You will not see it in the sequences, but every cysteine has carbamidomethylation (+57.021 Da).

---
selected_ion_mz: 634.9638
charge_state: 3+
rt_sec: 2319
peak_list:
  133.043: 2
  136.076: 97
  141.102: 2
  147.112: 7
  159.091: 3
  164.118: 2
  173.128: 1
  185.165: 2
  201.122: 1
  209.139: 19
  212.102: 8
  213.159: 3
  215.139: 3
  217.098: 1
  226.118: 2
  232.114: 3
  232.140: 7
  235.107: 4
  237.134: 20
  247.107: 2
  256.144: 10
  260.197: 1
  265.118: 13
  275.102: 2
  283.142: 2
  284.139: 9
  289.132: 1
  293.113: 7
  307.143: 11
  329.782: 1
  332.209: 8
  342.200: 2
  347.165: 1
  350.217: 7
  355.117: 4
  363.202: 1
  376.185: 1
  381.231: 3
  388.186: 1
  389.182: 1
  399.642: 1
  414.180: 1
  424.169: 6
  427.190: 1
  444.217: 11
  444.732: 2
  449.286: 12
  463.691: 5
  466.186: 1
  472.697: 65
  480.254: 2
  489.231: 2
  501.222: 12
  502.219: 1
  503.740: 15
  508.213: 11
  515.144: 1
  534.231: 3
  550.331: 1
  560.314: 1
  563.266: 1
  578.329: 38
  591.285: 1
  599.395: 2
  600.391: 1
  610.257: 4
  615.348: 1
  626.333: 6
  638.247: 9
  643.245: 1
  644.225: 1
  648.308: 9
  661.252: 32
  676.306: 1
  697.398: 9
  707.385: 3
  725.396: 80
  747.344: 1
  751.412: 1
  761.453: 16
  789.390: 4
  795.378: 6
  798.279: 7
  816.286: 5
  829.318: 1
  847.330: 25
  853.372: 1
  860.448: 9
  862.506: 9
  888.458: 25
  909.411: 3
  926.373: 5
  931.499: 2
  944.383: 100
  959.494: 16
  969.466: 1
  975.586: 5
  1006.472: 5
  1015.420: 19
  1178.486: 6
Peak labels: {"y1": 147.112, "y2": 307.143, "y4": 501.222, "y5": 661.252, "y6": 847.330, "y6²⁺": 424.169, "y7": 944.383, "y7²⁺": 472.697, "y8": 1015.420, "y8²⁺": 508.213, "y9": 1178.486, "b2": 237.134, "b3": 350.217, "b4": 449.286, "b5": 578.329, "b6": 725.396, "b6²⁺": 363.202, "b7": 888.458, "b7²⁺": 444.732, "b8": 959.494, "b8²⁺": 480.254, "y2-H2O": 289.132, "y5-NH3": 644.225, "b3-H2O": 332.209, "b5-H2O": 560.314, "b6-H2O": 707.385, "a2": 209.139, "a5": 550.331, "a6": 697.398, "a8": 931.499, "internal VL-CO": 185.165, "internal VL": 213.159, "internal YA": 235.107, "internal PW-CO": 256.144, "internal PW": 284.139, "internal LVE": 342.200, "internal CGH": 355.117, "internal VEF": 376.185, "internal CGHC": 515.144, "internal PWCGH": 638.247, "internal PWCGHC": 798.279, "immonium C(cam)": 133.043, "immonium Y": 136.076, "immonium W": 159.091}
Rank 1: HVLVEFYAPWCGHCK, probability 99%
Precursor error: -0.5 ppm
Bonds covered: 12 of 14
Protein match: Protein disulfide-isomerase (NEZAVI_LOCUS9495, A0A9P0HDX3)
Order not shown by the fragments: H1-V2, G12-H13

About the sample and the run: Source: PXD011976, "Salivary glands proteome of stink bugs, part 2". Organism: Nezara viridula. Sample conditions: material: salivary glands; sex and stage: mature female; extract: soluble protein extract, trypsin digest. Peptides were generated by digestion with trypsin. Measurements were performed with Q Exactive Plus as the instrument.